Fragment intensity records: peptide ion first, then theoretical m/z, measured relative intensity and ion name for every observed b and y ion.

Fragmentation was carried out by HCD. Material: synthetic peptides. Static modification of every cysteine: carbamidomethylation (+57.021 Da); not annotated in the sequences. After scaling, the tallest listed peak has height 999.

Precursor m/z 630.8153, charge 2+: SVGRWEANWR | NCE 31
- 175.119: 766 [y1]
- 187.108: 364 [b2]
- 244.129: 101 [b3]
- 361.198: 183 [y2]
- 400.230: 397 [b4]
- 475.241: 154 [y3]
- 509.254: 80 [y7^2]
- 537.765: 125 [y8^2]
- 543.759: 36 [b9^2]
- 546.278: 793 [y4]
- 587.299: 31 [y9^2]
- 675.321: 390 [y5]
- 715.352: 523 [b6]
- 786.389: 223 [b7]
- 861.400: 999 [y6]
- 900.432: 836 [b8]
- 1086.512: 289 [b9]

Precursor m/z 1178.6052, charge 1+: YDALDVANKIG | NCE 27
- 317.218: 46 [y3]
- 350.135: 70 [b3]
- 431.261: 171 [y4]
- 463.219: 35 [b4]
- 502.298: 238 [y5]
- 578.246: 190 [b5]
- 601.367: 154 [y6]
- 677.314: 203 [b6]
- 716.394: 87 [y7]
- 748.351: 184 [b7]
- 829.478: 26 [y8]
- 862.394: 133 [b8]
- 900.515: 153 [y9]
- 990.489: 247 [b9]
- 1103.573: 999 [b10]

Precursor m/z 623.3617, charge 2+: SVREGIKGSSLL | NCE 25
- 187.108: 25 [b2]
- 245.186: 97 [y2]
- 332.218: 29 [y3]
- 343.209: 113 [b3]
- 457.756: 145 [b9^2]
- 472.251: 36 [b4]
- 476.271: 112 [y5]
- 501.272: 215 [b10^2]
- 530.311: 83 [y10^2]
- 557.814: 999 [b11^2]
- 604.366: 152 [y6]
- 642.357: 569 [b6]
- 770.452: 600 [b7]
- 774.472: 29 [y8]
- 827.473: 84 [b8]
- 903.515: 39 [y9]
- 914.505: 132 [b9]
- 1001.537: 84 [b10]

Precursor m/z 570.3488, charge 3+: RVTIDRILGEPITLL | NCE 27
- 132.102: 145 [y1]
- 245.186: 178 [y2]
- 346.234: 35 [y3]
- 371.222: 3 [b6^2]
- 427.764: 4 [b7^2]
- 470.309: 3 [b4]
- 484.306: 19 [b8^2]
- 512.817: 11 [b9^2]
- 556.370: 11 [y5]
- 577.338: 354 [b10^2]
- 585.336: 15 [b5]
- 625.864: 106 [b11^2]
- 682.406: 452 [b12^2]
- 732.930: 999 [b13^2]
- 789.472: 500 [b14^2]

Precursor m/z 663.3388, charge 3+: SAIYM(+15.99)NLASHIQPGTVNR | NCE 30
- 159.076: 198 [b2]
- 175.119: 74 [y1]
- 272.160: 282 [b3]
- 289.162: 36 [y2]
- 322.180: 110 [y6^2]
- 388.230: 28 [y3]
- 435.224: 60 [b4]
- 489.278: 26 [y4]
- 511.281: 119 [y9^2]
- 546.299: 96 [y5]
- 552.761: 25 [b10^2]
- 554.797: 87 [y10^2]
- 590.315: 251 [y11^2]
- 643.352: 999 [y6]
- 646.857: 147 [y12^2]
- 703.879: 523 [y13^2]
- 771.411: 334 [y7]
- 777.396: 496 [y14^2]
- 850.427: 87 [b16^2]
- 858.928: 860 [y15^2]
- 884.495: 161 [y8]
- 915.470: 142 [y16^2]
- 1021.554: 95 [y9]
- 1108.586: 105 [y10]
- 1179.623: 104 [y11]

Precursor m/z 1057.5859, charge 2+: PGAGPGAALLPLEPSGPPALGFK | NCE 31
- 147.113: 38 [y1]
- 155.081: 30 [b2]
- 226.119: 83 [b3]
- 283.140: 90 [b4]
- 294.181: 31 [y2]
- 351.203: 115 [y3]
- 380.193: 51 [b5]
- 437.214: 112 [b6]
- 464.287: 59 [y4]
- 508.251: 219 [b7]
- 535.324: 26 [y5]
- 550.293: 18 [y11^2]
- 579.289: 250 [b8]
- 632.377: 51 [y6]
- 692.373: 317 [b9]
- 729.429: 250 [y7]
- 786.451: 109 [y8]
- 805.457: 506 [b10]
- 873.483: 35 [y9]
- 902.509: 42 [b11]
- 916.519: 17 [y19^2]
- 970.536: 593 [y10]
- 1015.594: 18 [b12]
- 1099.578: 84 [y11]
- 1144.636: 93 [b13]
- 1212.662: 50 [y12]
- 1309.715: 999 [y13]
- 1385.742: 21 [b16]
- 1422.799: 182 [y14]
- 1535.883: 91 [y15]
- 1606.920: 78 [y16]

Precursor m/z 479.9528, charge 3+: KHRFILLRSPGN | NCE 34
- 133.061: 186 [y1]
- 190.082: 10 [y2]
- 266.161: 35 [b2]
- 285.169: 21 [b4^2]
- 287.135: 61 [y3]
- 341.711: 73 [b5^2]
- 374.167: 34 [y4]
- 378.722: 13 [y7^2]
- 398.253: 54 [b6^2]
- 454.795: 13 [b7^2]
- 530.268: 77 [y5]
- 532.846: 39 [b8^2]
- 569.331: 108 [b4]
- 586.849: 110 [y10^2]
- 643.352: 181 [y6]
- 653.399: 137 [b11^2]
- 655.378: 999 [y11^2]
- 682.415: 18 [b5]
- 756.436: 131 [y7]
- 869.520: 18 [y8]
- 1016.589: 22 [y9]

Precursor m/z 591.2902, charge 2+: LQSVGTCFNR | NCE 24
- 175.119: 27 [y1]
- 242.150: 26 [b2]
- 289.162: 31 [y2]
- 329.182: 4 [b3]
- 349.158: 5 [y5^2]
- 377.669: 27 [y6^2]
- 427.203: 33 [y7^2]
- 428.250: 2 [b4]
- 436.230: 51 [y3]
- 470.719: 172 [y8^2]
- 596.261: 135 [y4]
- 697.309: 151 [y5]
- 754.330: 983 [y6]
- 853.398: 218 [y7]
- 940.431: 999 [y8]